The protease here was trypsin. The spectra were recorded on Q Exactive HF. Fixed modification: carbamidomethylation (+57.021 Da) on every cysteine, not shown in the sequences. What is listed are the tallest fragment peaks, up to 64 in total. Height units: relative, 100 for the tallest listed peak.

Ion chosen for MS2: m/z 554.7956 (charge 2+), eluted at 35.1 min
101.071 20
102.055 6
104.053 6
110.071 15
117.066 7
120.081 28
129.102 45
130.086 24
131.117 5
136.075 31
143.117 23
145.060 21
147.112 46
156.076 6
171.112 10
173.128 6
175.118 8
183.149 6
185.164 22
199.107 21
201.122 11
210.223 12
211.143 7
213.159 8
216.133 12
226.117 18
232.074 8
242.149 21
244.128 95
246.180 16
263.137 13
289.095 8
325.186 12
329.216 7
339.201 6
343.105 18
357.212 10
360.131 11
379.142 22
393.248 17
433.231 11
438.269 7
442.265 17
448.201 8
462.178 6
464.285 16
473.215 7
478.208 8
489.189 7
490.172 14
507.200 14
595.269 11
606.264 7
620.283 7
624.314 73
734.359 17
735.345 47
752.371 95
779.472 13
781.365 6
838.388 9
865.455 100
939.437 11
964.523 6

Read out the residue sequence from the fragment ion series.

Precursor record: m/z 554.7956 | charge 2+ | neutral mass 1107.577 Da.

The y ladder begins at 19.018 (water plus a proton) and is read from the C-terminus:
y1 147.112: +128.094 = K
y2 246.180: +99.068 = V
y3 393.248: +147.068 = F
y4 464.285: +71.037 = A
y5 624.314: +160.029 = C(+57.02)
y6 752.371: +128.057 = Q
y7 865.455: +113.084 = L/I
y8 964.523: +99.068 = V
From the final y ion to the full peptide (MH+): 144.06 = a gap that fits G + S (order open)

Stepping through the b ions from the N-terminus, beginning from a proton (1.007):
b2 145.060: +144.053 = a gap that fits G + S (order open)
b3 244.128: +99.068 = V
b4 357.212: +113.084 = L/I

The steps fix <gap 144.053>VLQCAFVK, where a mass stands for residues that they leave open. Each L may be isoleucine.

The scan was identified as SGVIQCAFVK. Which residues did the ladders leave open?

Gap 144.053 -> SG (144.053)
Total: 1107.575 Da calculated, 1107.577 Da from the precursor.

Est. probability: 99%
Assignments:
y7 865.455
b3 244.128
y6 752.371
y5 624.314
y6-NH3 735.345
y1 147.112
y1-H2O 129.102
F immonium 120.081
y1-NH3 130.086
VI-CO internal 185.164
CAF internal 379.142
b2 145.060
IQ internal 242.149
Q immonium 101.071
b3-H2O 226.117
y3 393.248
y2 246.180
y4 464.285
QCAF internal 507.200
a3 216.133
y7²⁺ 433.231
QCA internal 360.131
b4 357.212
VI internal 213.159
QC internal 289.095
CAFV internal 478.208
CA internal 232.074
a2 117.066
a4 329.216
IQCA internal 473.215
y8 964.523
b4-H2O 339.201